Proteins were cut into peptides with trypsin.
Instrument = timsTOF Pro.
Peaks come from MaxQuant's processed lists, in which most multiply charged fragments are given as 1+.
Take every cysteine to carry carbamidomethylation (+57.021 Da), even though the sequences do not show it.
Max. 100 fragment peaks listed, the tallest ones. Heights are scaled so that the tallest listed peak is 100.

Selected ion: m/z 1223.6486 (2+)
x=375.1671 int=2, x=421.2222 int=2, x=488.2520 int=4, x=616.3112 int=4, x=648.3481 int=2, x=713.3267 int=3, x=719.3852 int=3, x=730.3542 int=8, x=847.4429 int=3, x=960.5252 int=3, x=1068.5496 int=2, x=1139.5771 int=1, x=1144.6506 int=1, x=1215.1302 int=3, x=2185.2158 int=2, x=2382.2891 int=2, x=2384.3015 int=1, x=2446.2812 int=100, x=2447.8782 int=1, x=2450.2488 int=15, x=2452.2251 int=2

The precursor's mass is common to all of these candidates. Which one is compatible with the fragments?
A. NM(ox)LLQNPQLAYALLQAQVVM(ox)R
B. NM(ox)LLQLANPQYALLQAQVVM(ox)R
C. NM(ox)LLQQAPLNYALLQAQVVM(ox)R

Candidate A.

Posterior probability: 99%
What each peak is:
b3	375.1671
y3	421.2222
b4	488.2520
b5	616.3112
y5	648.3481
b6-NH3	713.3267
y6	719.3852
b6	730.3542
y7	847.4429
y8	960.5252
b9	1068.5496
b10	1139.5771
y10	1144.6506
precursor-NH3^2+	1215.1302
y19	2185.2158
precursor	2446.2812